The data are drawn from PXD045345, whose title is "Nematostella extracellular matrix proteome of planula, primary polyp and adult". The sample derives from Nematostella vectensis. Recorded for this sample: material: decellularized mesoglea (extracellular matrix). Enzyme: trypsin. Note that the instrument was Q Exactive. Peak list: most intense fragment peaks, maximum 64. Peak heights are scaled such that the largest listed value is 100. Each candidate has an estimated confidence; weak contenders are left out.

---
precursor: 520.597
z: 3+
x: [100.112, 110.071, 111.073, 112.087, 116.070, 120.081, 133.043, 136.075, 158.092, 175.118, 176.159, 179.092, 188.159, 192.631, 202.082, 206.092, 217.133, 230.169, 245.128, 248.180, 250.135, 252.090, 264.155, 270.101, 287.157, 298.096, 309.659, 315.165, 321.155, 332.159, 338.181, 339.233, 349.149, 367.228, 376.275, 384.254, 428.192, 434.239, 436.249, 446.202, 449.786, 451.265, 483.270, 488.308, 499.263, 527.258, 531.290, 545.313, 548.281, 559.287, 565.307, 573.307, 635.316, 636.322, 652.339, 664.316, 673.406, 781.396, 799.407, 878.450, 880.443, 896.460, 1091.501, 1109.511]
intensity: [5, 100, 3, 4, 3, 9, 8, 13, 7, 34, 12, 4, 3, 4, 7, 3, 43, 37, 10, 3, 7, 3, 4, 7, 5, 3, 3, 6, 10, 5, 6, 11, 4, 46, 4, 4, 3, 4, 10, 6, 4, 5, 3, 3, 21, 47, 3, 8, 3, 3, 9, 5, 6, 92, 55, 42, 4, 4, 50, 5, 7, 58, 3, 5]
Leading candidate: [TMT6plex]-HC[Carbamidomethyl]HPFSNLYR - firm
Modified residues: a TMT 6/10/11-plex tag on the N-terminus and carbamidomethylation on C2; Protein: Phospholipase A2-like central domain-containing protein (NEMVEDRAFT_v1g39271, A7RYD7); Location: 52-61; Protein's organism: Nematostella vectensis; Stretches of unproven order: none
Explained peaks: 110.07 imm(H), 636.32 a3, 896.46 y7, 652.34 y5, 799.41 y6, 527.26 b2, 367.23 b1, 217.13 PF-CO internal, 664.32 b3, 230.17 whole tag, 175.12 y1, 499.26 a2, 136.08 imm(Y), 339.23 a1, 245.13 PF internal, 321.16 y2-NH3, 120.08 imm(F), 565.31 y4, 133.04 imm(C(cam)), 202.08 SN internal, 270.10 C[Carbamidomethyl]H-CO internal, 158.09 y1-NH3, 635.32 y5-NH3, 315.17 SNL internal, 338.18 y2, 446.20 PFSN internal, 878.45 y7-H2O, 332.16 PFS internal, 451.27 y3, 1109.51 b7, 781.40 y6-H2O, 349.15 FSN internal, 112.09 imm(R-NH3), 434.24 y3-NH3, 111.07 imm(H) 13C, 548.28 y4-NH3, 298.10 C[Carbamidomethyl]H internal, 559.29 PFSNL internal, 1091.50 b7-H2O